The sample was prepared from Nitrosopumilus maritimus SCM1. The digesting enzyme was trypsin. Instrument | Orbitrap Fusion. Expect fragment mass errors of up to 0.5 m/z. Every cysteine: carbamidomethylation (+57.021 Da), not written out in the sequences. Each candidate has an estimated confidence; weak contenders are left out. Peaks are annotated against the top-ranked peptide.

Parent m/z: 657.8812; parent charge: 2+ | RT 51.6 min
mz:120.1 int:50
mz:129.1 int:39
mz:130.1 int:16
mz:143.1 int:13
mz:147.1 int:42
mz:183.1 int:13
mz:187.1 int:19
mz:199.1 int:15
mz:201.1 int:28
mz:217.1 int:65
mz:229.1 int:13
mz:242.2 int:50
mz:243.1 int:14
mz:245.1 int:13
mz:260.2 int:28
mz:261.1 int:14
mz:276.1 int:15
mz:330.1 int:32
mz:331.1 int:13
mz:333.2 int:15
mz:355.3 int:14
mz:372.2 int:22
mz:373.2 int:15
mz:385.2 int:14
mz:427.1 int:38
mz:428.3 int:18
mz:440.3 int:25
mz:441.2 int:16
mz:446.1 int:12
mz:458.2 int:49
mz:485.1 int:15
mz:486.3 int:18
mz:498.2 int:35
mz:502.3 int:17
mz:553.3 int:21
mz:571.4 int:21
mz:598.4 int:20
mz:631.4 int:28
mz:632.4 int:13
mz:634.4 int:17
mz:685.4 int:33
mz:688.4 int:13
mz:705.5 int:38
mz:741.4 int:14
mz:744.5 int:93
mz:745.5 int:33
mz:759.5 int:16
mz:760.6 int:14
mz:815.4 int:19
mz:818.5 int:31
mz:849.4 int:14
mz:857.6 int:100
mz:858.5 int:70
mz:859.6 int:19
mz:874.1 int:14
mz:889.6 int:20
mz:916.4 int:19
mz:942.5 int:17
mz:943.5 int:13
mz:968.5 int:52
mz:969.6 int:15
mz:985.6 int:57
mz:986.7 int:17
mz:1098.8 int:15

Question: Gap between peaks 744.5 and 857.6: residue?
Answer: The match is leucine or isoleucine (L/I): gap 113.1, residue mass 113.1.

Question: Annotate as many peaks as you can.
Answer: 147.1 -> y1, 260.2 -> y2, 502.3 -> y4, 631.4 -> y5, 744.5 -> y6, 857.6 -> y7, 985.6 -> y8, 1098.8 -> y9, 217.1 -> b2, 330.1 -> b3, 458.2 -> b4, 571.4 -> b5, 942.5 -> b8, 129.1 -> y1-H2O, 242.2 -> y2-H2O, 355.3 -> y3-H2O, 199.1 -> b2-H2O, 440.3 -> b4-H2O, 553.3 -> b5-H2O, 632.4 -> y5 13C, 745.5 -> y6 13C, 858.5 -> y7 13C, 943.5 -> b8 13C, 986.7 -> y8 13C

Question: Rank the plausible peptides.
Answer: TDLQILEELIK
Match confidence: almost certain, 99%
Could also be: nothing close